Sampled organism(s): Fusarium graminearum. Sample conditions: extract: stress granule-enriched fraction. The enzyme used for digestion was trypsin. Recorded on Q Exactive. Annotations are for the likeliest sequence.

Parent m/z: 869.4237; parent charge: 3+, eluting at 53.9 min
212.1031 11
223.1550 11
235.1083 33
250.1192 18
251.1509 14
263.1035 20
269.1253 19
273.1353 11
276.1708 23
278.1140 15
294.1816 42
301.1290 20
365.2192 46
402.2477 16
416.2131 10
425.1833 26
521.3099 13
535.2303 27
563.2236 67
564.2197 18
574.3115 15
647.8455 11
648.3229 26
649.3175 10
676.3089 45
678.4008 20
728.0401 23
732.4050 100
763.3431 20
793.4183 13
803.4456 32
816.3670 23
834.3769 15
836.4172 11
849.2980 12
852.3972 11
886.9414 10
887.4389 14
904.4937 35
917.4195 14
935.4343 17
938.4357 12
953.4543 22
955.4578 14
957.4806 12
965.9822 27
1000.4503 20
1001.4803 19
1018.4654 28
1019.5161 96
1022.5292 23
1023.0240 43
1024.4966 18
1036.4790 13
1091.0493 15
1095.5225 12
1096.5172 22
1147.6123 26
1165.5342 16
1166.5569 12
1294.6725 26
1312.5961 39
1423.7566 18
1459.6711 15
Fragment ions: 212.1031 [PN internal], 223.1550 [HL-CO internal], 235.1083 [a2], 251.1509 [HL internal], 263.1035 [b2], 269.1253 [PNG internal], 273.1353 [YH-CO internal], 276.1708 [y2-H2O], 294.1816 [y2], 301.1290 [YH internal], 365.2192 [y3], 416.2131 [KDTA internal], 521.3099 [y5], 535.2303 [a4], 563.2236 [b4], 574.3115 [y11 2+], 647.8455 [y12 2+], 676.3089 [b5], 732.4050 [y7], 763.3431 [b6], 803.4456 [y8], 816.3670 [b7-H2O], 834.3769 [b7], 836.4172 [y15 2+], 886.9414 [y16 2+], 887.4389 [y16 2+ isotope], 904.4937 [y9], 917.4195 [b8-H2O], 935.4343 [b8], 957.4806 [y18-NH3 2+], 965.9822 [y18 2+], 1018.4654 [b9-H2O], 1019.5161 [y10], 1022.5292 [y19 2+], 1023.0240 [y19 2+ isotope], 1036.4790 [b9], 1091.0493 [y20 2+], 1147.6123 [y11], 1165.5342 [b10-H2O], 1294.6725 [y12], 1312.5961 [b11], 1459.6711 [b12]
Rank 1: DFYHLSATTFEFKDTAPNGVAFK
Probability correct: 99%
Could also be: -
Modifications: none
Precursor mass error: +0.1 ppm
Matched intensity: 75%
Probably mixed in: NYFPDYEGGDDYAAAC(+57.02)DYILNR (3+), giving 278.1140 [b2], 402.2477 [y3], 425.1833 [b3], 793.4183 [y6], 953.4543 [y7], 1024.4966 [y8], 1095.5225 [y9]